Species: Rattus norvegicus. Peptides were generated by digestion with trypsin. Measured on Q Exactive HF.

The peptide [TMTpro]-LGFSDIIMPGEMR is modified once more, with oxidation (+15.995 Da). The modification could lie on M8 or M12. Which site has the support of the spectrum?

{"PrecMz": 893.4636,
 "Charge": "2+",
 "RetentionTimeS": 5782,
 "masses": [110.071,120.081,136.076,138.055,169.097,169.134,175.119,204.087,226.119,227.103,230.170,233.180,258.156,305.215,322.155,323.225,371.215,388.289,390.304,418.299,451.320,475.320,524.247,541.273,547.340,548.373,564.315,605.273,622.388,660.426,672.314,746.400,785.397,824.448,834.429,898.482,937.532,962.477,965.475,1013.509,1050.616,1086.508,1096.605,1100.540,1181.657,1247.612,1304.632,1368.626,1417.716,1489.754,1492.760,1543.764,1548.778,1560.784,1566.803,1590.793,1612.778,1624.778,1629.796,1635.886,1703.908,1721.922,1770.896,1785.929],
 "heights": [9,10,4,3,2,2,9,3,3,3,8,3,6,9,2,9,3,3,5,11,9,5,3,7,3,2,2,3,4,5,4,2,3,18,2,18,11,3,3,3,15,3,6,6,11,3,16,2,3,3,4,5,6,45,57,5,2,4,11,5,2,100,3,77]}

The site turns out to be M12: [TMTpro]-LGFSDIIMPGEM[Oxidation]R. Fits M12, not M8: y2 at 322.155, y5 at 605.273 and b8 at 1181.657.

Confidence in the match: 99%
Fragment assignments: 1785.929 = prec; 824.448 = b5; 898.482 = y8-CH4SO; 1304.632 = y12-CH4SO; 1050.616 = b7; 418.299 = b1; 937.532 = b6; 1181.657 = b8; 120.081 = F immonium; 305.215 = cleaved tag; 175.119 = y1; 541.273 = y5-CH4SO; 258.156 = y2-CH4SO; 1100.540 = y10-CH4SO; 475.320 = b2; 390.304 = a1; 672.314 = y6-CH4SO; 622.388 = b3; 605.273 = y5; 962.477 = y8; 785.397 = y7-CH4SO; 1247.612 = y11-CH4SO; 1013.509 = y9-CH4SO; 1368.626 = y12; 322.155 = y2